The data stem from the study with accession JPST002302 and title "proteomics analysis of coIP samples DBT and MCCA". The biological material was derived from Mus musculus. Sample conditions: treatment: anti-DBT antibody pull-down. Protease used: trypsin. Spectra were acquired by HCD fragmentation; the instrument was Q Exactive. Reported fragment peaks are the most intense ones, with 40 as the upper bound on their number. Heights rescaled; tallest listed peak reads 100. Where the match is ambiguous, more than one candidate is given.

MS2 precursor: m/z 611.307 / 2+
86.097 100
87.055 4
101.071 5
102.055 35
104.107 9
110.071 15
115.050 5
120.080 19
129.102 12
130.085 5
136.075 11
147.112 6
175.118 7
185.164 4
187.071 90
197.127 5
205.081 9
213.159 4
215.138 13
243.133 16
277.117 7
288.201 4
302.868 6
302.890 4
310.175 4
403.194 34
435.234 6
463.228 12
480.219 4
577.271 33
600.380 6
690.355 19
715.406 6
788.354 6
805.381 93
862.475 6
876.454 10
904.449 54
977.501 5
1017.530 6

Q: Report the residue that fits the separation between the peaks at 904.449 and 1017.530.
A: Gap of 113.081 observed, consistent with residue mass 113.084 for leucine or isoleucine (L/I).

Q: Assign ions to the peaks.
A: 205.081 = y2, 463.228 = b4, 577.271 = b5, 690.355 = b6, 805.381 = b7, 904.449 = b8, 1017.530 = b9, 187.071 = y2-H2O, 788.354 = b7-NH3, 876.454 = a8, 86.097 = immonium L/I, 87.055 = immonium N, 102.055 = immonium E, 136.075 = immonium Y

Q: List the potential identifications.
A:
#1 LGEYNIDVLEG, 0.90

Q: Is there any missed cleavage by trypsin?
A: None were missed.

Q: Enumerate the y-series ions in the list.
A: y2.

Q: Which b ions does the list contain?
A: b4, b5, b6, b7, b8 and b9.

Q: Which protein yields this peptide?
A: Anionic trypsin (Q29463, Bos taurus), residues 73 to 83.